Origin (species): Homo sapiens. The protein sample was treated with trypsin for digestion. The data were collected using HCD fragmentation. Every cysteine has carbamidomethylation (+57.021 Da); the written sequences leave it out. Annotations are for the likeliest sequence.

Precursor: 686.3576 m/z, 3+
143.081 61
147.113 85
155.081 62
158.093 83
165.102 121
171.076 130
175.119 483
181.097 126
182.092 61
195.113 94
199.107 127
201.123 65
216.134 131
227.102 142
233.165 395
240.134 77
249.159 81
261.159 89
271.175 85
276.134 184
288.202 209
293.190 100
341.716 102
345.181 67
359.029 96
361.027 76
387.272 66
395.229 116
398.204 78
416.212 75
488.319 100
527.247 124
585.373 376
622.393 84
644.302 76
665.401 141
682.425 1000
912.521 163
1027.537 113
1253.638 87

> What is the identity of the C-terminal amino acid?
Residue: arginine (R).

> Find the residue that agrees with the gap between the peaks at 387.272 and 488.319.
The step is 101.047; threonine (T) has residue mass 101.048 and matches it.

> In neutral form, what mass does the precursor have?
Neutral mass = 3 × (m/z − 1.00728) = 2056.051 Da.

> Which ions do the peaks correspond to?
y1 175.119; y2 288.202; y3 387.272; y4 488.319; y5 585.373; y5^2 293.190; y6 682.425; y6^2 341.716; y8 912.521; y9 1027.537; y11 1253.638; b2 261.159; y1-NH3 158.093; y2-NH3 271.175; y6-NH3 665.401; a2 233.165; internal PT-H2O 181.097; internal PP 195.113; internal PT 199.107; internal TV 201.123; internal SK 216.134; internal EP 227.102; internal FQ 276.134; internal PPTV 395.229; internal ASKE 416.212

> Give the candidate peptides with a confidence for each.
IFQASKEPEN(+0.98)TEPPTVIR
Match probability: 0.99
Not ruled out: none

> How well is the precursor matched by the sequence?
The deviation from the calculated m/z of 686.3565 is +1.6 ppm.